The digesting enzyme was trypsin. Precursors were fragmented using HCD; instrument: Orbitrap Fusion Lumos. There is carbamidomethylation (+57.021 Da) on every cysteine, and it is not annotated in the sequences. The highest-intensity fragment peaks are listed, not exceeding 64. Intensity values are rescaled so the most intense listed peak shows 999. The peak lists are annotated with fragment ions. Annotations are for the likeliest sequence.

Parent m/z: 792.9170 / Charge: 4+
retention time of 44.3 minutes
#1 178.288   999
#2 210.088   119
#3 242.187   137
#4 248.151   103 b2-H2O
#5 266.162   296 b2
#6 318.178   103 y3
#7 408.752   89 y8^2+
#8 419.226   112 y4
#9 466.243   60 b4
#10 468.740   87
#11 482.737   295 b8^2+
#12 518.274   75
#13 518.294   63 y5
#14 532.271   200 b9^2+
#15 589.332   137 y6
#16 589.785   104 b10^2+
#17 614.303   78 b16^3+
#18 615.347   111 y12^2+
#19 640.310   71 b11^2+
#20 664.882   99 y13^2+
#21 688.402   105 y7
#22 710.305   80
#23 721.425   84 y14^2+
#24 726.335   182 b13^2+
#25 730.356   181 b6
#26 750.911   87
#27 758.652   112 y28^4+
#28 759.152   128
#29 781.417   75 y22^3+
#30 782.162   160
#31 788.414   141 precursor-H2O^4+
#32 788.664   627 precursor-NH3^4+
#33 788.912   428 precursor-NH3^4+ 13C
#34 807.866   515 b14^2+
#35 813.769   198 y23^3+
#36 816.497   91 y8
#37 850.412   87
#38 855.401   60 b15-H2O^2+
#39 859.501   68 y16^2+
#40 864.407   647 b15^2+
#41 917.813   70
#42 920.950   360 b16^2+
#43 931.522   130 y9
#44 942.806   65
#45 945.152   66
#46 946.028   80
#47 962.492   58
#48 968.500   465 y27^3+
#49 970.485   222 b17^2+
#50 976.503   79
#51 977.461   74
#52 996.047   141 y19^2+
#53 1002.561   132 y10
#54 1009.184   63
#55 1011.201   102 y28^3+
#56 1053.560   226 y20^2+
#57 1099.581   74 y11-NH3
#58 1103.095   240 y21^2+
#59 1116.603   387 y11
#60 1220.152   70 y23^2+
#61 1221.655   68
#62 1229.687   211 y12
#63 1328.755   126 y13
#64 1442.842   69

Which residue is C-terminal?
It is lysine (K).

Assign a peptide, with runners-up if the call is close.
HKAEYTPHVDTGDYIIVLNADKVAVTGNK (secure)